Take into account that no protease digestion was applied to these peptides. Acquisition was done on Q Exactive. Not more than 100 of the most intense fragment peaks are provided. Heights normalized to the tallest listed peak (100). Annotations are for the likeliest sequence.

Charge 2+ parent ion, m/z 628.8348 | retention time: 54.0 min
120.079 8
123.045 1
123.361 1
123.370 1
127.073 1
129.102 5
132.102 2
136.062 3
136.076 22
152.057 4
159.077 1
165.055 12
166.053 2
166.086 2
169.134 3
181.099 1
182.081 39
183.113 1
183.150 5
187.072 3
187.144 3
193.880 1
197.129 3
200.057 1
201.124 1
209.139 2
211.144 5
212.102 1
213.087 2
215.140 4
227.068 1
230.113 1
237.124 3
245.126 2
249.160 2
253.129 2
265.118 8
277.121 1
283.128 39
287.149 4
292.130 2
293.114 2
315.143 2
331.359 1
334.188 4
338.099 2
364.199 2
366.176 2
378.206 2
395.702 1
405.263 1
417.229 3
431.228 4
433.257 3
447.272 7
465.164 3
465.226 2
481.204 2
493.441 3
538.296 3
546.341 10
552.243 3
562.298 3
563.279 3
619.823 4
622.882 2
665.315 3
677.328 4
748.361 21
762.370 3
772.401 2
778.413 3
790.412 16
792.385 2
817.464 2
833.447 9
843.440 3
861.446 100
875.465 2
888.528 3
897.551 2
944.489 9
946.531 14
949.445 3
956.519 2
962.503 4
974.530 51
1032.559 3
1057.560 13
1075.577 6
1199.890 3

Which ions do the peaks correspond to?
mz,ion
182.081,y1
283.128,y2
211.144,b2
447.272,b4
546.341,b5
790.412,b7
861.446,b8
431.228,b8^2
974.530,b9
1075.577,b10
538.296,b10^2
265.118,y2-H2O
378.206,y3-H2O
792.385,y7-H2O
465.226,y8-H2O^2
563.279,y10-H2O^2
772.401,b7-H2O
843.440,b8-H2O
956.519,b9-H2O
1057.560,b10-H2O
183.150,a2
833.447,a8
946.531,a9
619.823,precursor-H2O^2
159.077,internal DA-CO
169.134,internal PV-CO
187.072,internal DA
187.144,internal LT-CO
197.129,internal PV
215.140,internal LT
334.188,internal PVH
366.176,internal HVE
433.257,internal PVHV
481.204,internal HVED
562.298,internal PVHVE
677.328,internal PVHVED
136.076,Imm-Y

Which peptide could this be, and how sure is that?
LPVHVEDALTY 99%

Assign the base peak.
The peak at m/z 861.446 is the ion b8, which here means the first 8 residues (LPVHVEDA), charge 1+.